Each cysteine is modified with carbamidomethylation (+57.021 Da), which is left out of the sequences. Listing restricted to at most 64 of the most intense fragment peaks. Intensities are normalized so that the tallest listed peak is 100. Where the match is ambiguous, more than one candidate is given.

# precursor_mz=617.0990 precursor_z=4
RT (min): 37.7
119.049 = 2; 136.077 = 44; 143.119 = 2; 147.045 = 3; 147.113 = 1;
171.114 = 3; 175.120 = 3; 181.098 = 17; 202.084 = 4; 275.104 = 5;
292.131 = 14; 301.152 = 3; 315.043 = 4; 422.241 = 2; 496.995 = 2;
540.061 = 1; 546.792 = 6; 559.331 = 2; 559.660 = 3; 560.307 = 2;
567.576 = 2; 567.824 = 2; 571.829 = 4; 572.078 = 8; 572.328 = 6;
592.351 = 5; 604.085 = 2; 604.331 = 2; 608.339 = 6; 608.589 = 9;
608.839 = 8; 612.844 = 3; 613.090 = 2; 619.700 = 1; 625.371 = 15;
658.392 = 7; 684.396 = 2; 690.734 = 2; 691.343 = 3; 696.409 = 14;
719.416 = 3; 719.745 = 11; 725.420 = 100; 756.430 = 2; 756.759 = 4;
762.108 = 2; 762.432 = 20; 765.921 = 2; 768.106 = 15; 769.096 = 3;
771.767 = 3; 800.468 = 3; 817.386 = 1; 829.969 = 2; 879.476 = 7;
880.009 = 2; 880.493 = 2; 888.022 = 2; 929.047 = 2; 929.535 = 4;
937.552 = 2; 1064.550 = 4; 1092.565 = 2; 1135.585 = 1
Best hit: YQSNVVVKYHFRSRSVLVQR
Confidence: 0.90
Lower-ranked matches: nothing close
Modifications: none
Chemical formula: C111H177N35O29
Calculated monoisotopic mass: 2464.3451 Da
Source protein: Noelin-2 (OLFM2, O95897)
Protein positions: 283-302
Order taken from the database: K8-Q19
Annotation: 136.077 immonium Y; 175.120 y1; 202.084 internal-SN; 275.104 b2-NH3; 292.131 b2; 301.152 internal-SNV; 559.331 y13^3; 559.660 y13^3 iso1; 592.351 y14^3; 612.844 precursor-NH3^4; 613.090 precursor-NH3^4 iso1; 625.371 y15^3; 658.392 y16^3; 691.343 b6; 696.409 y17^3; 725.420 y18^3; 765.921 y12-NH3^2; 768.106 y19^3; 829.969 y13-NH3^2; 888.022 y14^2; 929.047 y15-NH3^2; 937.552 y15^2; 1064.550 b9-NH3

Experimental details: Biological source: Homo sapiens. Protease for the digest: trypsin. Note that fragmentation was by HCD.